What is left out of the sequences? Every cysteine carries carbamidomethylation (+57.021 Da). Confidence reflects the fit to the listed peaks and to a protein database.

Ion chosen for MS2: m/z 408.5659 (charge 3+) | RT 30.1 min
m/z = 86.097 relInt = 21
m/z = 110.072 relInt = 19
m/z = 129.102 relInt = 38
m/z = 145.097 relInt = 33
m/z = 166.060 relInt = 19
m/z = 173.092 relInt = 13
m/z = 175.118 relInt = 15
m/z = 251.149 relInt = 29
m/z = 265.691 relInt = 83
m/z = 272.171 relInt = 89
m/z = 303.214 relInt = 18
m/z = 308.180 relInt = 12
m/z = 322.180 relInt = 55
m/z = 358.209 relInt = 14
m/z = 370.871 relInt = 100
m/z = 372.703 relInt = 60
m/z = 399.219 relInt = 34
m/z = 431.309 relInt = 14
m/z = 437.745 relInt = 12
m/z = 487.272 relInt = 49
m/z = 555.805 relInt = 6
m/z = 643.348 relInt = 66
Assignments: 175.118 [y1 +R]; 303.214 [y2 +K]; 431.309 [y3 +K]; 265.691 [y4(2+) +V]; 437.745 [y7(2+) +NDD]; 487.272 [y8(2+) +V]; 555.805 [y9(2+) +H]; 370.871 [y9(3+)]; 251.149 [b2 +IH]; 86.097 [immonium L/I]; 110.072 [immonium H]
Peptide call: IHVNDDVKKR
Confidence in the match: 0.99
Other possibilities: none close
Chemical formula: C52H90N18O16
Calculated mass: 1222.6782 Da
Share of listed intensity explained: 46%
Bonds covered: 7 of 9
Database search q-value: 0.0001
Protein's organism: Pseudomonas putida
Precursor neutral mass: 1222.676 Da

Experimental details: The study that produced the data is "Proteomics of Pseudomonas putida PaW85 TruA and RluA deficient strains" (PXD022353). The sample was taken from Pseudomonas putida KT2440. Protease for the digest: trypsin. Measured on LTQ Orbitrap XL.